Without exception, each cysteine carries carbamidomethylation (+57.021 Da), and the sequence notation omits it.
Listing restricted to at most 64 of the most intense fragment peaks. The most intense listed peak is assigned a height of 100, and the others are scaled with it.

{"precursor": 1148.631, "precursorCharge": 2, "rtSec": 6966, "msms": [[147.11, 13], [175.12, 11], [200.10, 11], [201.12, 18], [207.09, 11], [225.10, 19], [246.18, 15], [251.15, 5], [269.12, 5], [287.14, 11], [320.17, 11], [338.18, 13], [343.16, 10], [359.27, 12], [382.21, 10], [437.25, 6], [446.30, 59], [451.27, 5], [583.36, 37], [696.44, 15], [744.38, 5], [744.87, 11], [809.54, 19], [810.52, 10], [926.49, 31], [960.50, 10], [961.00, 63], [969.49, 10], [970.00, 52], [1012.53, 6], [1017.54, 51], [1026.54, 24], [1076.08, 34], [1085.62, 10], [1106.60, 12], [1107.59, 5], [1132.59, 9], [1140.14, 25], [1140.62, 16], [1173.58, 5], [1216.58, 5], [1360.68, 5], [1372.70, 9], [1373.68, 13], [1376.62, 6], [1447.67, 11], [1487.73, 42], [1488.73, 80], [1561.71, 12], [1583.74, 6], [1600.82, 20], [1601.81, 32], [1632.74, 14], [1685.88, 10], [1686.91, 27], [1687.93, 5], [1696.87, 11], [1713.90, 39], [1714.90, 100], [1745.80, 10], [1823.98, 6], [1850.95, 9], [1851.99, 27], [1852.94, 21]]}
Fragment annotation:
147.11 y_1
200.10 b_2
201.12 int SL
207.09 int HS-H2O
225.10 int HS
246.18 y_2
251.15 int LH
269.12 b_3-H2O
287.14 b_3
320.17 int LHS-H2O
338.18 int LHS
359.27 y_3
382.21 b_4-H2O
437.25 int HSIV
446.30 y_4
451.27 int ILHS
583.36 y_5
696.44 y_6
744.38 b_14++
809.54 y_7
960.50 b_18-H2O++
961.00 b_18-NH3++
969.49 b_18++
1017.54 b_19-NH3++
1372.70 b_13
1487.73 b_14
1600.82 b_15
1601.81 b_15 iso1
1696.87 b_16-NH3
1713.90 b_16
1850.95 b_17
ID: AQSLLSTDREASIDILHSIVK (99%)
Modifications: none | Monoisotopic mass: 2295.2434 Da | Cleavages seen: 10 of 20 | From protein: 26S proteasome non-ATPase regulatory subunit 11 (PSMD11, O00231) | Location: 12-32 | Neutral mass: 2295.247 Da

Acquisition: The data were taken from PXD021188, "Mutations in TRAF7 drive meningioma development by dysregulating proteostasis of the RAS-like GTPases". The specimen is from Homo sapiens. The study asks how loss of the E3 ubiquitin ligase TRAF7, mutated in meningioma, rewires the proteome of primary meningeal cells. These shotgun proteome runs likely compare TRAF7 knockdown (shTRAF7) with GFP control knockdown (shGFP), in triplicate. Experimental condition: material: primary meningeal cells; extract: tryptic digest, total proteome. Digest: trypsin. For these measurements the instrument was Q Exactive HF.